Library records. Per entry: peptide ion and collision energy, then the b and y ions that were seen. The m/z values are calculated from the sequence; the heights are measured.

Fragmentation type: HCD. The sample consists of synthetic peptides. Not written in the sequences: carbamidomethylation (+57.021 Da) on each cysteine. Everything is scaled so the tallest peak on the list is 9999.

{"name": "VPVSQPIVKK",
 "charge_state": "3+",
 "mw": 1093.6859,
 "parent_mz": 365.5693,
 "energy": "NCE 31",
 "m_z": [147.113,187.642,197.128,275.208,292.710,296.197,374.276,383.229,400.255,449.790,487.360,498.316,511.287,584.413,608.340,712.472,721.424,799.504,898.572],
 "RelativeIntensity": [3034,318,5903,5185,1857,674,7914,525,1655,864,2137,1136,1235,9999,107,269,178,5937,1481],
 "ion": ["y1+","y3++","b2+","y2+","y5++","b3+","y3+","b4+","y7++","y8++","y4+","y9++","b5+","y5+","b6+","y6+","b7+","y7+","y8+"]}

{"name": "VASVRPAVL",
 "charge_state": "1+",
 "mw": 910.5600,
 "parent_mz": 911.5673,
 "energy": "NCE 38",
 "m_z": [171.113,231.170,258.145,399.260,513.314,780.473],
 "RelativeIntensity": [3359,1543,6264,4404,9999,1987],
 "ion": ["b2+","y2+","b3+","y4+","b5+","b8+"]}

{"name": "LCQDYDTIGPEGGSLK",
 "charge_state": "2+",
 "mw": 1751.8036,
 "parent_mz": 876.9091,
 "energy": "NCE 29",
 "m_z": [147.113,260.197,274.122,347.229,402.181,404.250,461.272,517.208,680.271,687.367,740.352,744.389,795.298,820.367,857.473,896.345,958.520,1009.430,1066.451,1073.547,1236.611,1351.638,1479.696,1639.727],
 "RelativeIntensity": [368,280,3029,328,510,440,1758,1037,239,2715,34,9999,252,197,2023,263,2384,104,50,2617,1691,1819,1051,49],
 "ion": ["y1+","y2+","b2+","y3+","b3+","y4+","y5+","b4+","b5+","y7+","y14++","y8+","b6+","y15++","y9+","b7+","y10+","b8+","b9+","y11+","y12+","y13+","y14+","y15+"]}

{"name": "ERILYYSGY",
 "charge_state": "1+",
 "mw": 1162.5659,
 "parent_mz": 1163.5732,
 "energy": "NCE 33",
 "m_z": [182.081,239.103,286.151,326.135,399.235,489.198,512.319,652.261,675.382,765.345,838.446,925.478,982.499,1034.531],
 "RelativeIntensity": [862,726,3427,1321,1205,1366,1612,1052,2793,366,1882,1537,3571,9999],
 "ion": ["y1+","y2+","b2+","y3+","b3+","y4+","b4+","y5+","b5+","y6+","b6+","b7+","b8+","y8+"]}

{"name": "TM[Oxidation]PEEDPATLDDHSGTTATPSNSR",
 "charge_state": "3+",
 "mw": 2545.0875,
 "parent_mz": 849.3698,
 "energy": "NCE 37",
 "m_z": [175.119,249.090,560.279,661.326,732.363,779.858,830.382,833.411,914.427,934.459,991.480,1078.512,1149.510,1215.571,1330.598,1445.625,1558.709,1659.757],
 "RelativeIntensity": [1150,5795,9999,2690,1565,1088,1821,3859,6528,1187,6420,9364,2405,5927,2389,3527,1488,1157],
 "ion": ["y1+","b2+","y5+","y6+","y7+","y15++","y16++","y8+","y18++","y9+","y10+","y11+","y22++","y12+","y13+","y14+","y15+","y16+"]}

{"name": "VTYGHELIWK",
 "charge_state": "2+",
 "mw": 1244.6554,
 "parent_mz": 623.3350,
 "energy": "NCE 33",
 "m_z": [147.113,201.123,333.192,413.235,421.208,441.745,446.276,523.277,558.267,559.360,573.801,687.310,688.403,800.394,825.462,882.483,913.478,1045.547,1146.594],
 "RelativeIntensity": [8734,4855,9755,5126,384,4021,1993,7099,1276,2741,6991,4409,3366,7397,3252,9999,3872,8398,2727],
 "ion": ["y1+","b2+","y2+","y6++","b4+","y7++","y3+","y8++","b5+","y4+","y9++","b6+","y5+","b7+","y6+","y7+","b8+","y8+","y9+"]}

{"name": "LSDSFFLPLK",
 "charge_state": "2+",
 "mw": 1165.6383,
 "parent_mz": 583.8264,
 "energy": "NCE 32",
 "m_z": [147.113,201.123,260.197,316.150,357.250,382.739,403.182,470.334,527.284,550.251,617.402,697.319,764.471,810.403,851.503,966.529,1053.562],
 "RelativeIntensity": [1321,3029,574,447,9999,98,349,2064,78,194,2129,446,1667,102,2453,4755,5454],
 "ion": ["y1+","b2+","y2+","b3+","y3+","y6++","b4+","y4+","y9++","b5+","y5+","b6+","y6+","b7+","y7+","y8+","y9+"]}

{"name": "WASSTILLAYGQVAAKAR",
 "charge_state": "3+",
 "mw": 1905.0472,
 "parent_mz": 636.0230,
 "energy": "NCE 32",
 "m_z": [175.119,246.156,258.124,308.200,345.156,374.251,400.741,445.288,482.272,516.325,517.791,574.333,615.394,630.875,687.417,737.941,743.452,781.457,800.474,824.973,860.491,963.537,1034.574,1147.658,1260.742],
 "RelativeIntensity": [1191,331,2807,386,362,375,1669,1478,1904,3188,2693,2881,2871,3020,1273,529,1407,1204,8134,5034,2496,8017,9999,5615,2619],
 "ion": ["y1+","y2+","b2+","y6++","b3+","y3+","y8++","y4+","y9++","y5+","y10++","y11++","y6+","y12++","y13++","y14++","y7+","y15++","y8+","y16++","y17++","y9+","y10+","y11+","y12+"]}

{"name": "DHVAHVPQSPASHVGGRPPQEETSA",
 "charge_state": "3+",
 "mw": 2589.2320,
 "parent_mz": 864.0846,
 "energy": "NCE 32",
 "m_z": [177.087,253.093,352.162,423.199,560.258,659.326,682.329,682.831,726.347,810.392,853.908,858.384,866.935,966.464,1015.998,1084.528,1120.046,1128.528,1227.596],
 "RelativeIntensity": [1205,9999,6821,4013,5468,7177,2175,2020,745,2695,1130,3696,888,9101,1428,1116,1395,6952,3047],
 "ion": ["y2+","b2+","b3+","b4+","b5+","b6+","b13++","y13++","y14++","y16++","y17++","y8+","b17++","y19++","y20++","y21++","y22++","y11+","y12+"]}